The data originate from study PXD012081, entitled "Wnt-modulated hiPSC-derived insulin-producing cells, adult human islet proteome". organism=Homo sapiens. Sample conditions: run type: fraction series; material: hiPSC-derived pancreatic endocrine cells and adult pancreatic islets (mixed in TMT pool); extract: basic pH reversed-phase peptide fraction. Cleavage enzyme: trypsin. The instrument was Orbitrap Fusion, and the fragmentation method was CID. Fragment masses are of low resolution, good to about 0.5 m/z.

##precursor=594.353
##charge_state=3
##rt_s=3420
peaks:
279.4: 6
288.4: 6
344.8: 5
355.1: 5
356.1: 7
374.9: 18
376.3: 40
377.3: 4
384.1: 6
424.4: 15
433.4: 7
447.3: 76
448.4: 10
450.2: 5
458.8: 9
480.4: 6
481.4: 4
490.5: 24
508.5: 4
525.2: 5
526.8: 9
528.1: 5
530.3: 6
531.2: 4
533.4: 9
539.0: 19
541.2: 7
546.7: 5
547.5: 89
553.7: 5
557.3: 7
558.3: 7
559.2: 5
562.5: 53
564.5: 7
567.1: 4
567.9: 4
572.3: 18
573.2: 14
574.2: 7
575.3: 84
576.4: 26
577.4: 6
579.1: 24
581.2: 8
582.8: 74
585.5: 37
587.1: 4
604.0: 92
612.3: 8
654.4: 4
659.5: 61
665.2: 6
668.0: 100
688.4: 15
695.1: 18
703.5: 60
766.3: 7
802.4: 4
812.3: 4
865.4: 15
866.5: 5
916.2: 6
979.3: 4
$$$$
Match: [+229.1629]-HLNATVNNLQAK[+229.1629]
Est. probability: 0.99
Calculated monoisotopic mass: 1780.0361 Da; Intensity explained: 62%; Bond coverage: 8 of 11; From protein: Protein RUFY3 (RUFY3, Q7L099); Residues: 273-284; Protein's organism: Homo sapiens; Order not shown by the fragments: H1-L2, N3-T5
Peak identities: [(376.3, "y1 +K[+229.1629]"), (447.3, "y2 +A"), (575.3, "y3 +Q"), (688.4, "y4 +L"), (458.8, "y6^2 +NN"), (508.5, "y7^2 +V"), (480.4, "b2 +[+229.1629]-HL"), (865.4, "b6"), (433.4, "b6^2"), (490.5, "b7^2 +N"), (547.5, "b8^2 +N"), (604.0, "b9^2 +L"), (668.0, "b10^2 +Q"), (703.5, "b11^2 +A"), (557.3, "y3-H2O"), (558.3, "y3-NH3"), (585.5, "y9-H2O^2"), (374.9, "b5-H2O^2"), (424.4, "b6-H2O^2"), (377.3, "y1 isotope"), (448.4, "y2 isotope"), (576.4, "y3 isotope"), (866.5, "b6 isotope")]